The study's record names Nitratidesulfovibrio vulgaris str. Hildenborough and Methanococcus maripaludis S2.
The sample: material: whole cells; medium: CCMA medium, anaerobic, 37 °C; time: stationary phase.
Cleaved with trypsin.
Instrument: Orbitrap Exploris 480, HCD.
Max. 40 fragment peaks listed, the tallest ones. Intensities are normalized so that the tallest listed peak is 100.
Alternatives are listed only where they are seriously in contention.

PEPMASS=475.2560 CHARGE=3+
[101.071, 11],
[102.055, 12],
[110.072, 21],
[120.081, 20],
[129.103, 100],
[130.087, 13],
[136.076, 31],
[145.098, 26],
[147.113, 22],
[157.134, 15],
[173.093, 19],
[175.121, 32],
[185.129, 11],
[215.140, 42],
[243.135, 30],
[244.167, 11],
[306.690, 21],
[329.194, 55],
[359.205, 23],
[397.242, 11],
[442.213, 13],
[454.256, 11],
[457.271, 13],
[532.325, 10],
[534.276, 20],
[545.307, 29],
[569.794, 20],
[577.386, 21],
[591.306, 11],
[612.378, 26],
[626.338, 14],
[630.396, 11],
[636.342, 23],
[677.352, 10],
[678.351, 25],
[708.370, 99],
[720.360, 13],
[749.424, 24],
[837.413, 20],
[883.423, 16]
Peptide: TALAALYEHHAAR - high
PTMs: none | Chemical formula: C63H98N20O18 | Bond coverage: 8 of 12 | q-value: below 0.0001 | Organism: Nitratidesulfovibrio vulgaris
Assigned peaks:
[101.071, 11] = ?,
[102.055, 12] = E immonium,
[110.072, 21] = H immonium,
[120.081, 20] = ?,
[129.103, 100] = ?,
[130.087, 13] = ?,
[136.076, 31] = Y immonium,
[145.098, 26] = a2,
[147.113, 22] = ?,
[157.134, 15] = ?,
[173.093, 19] = b2,
[175.121, 32] = y1,
[185.129, 11] = ?,
[215.140, 42] = ?,
[243.135, 30] = ?,
[244.167, 11] = ?,
[306.690, 21] = ?,
[329.194, 55] = ?,
[359.205, 23] = ?,
[397.242, 11] = ?,
[442.213, 13] = y7(2+),
[454.256, 11] = y4,
[457.271, 13] = ?,
[532.325, 10] = ?,
[534.276, 20] = y9(2+),
[545.307, 29] = ?,
[569.794, 20] = y10(2+),
[577.386, 21] = ?,
[591.306, 11] = y5,
[612.378, 26] = ?,
[626.338, 14] = y11(2+),
[630.396, 11] = ?,
[636.342, 23] = ?,
[677.352, 10] = ?,
[678.351, 25] = ?,
[708.370, 99] = ?,
[720.360, 13] = y6,
[749.424, 24] = ?,
[837.413, 20] = ?,
[883.423, 16] = y7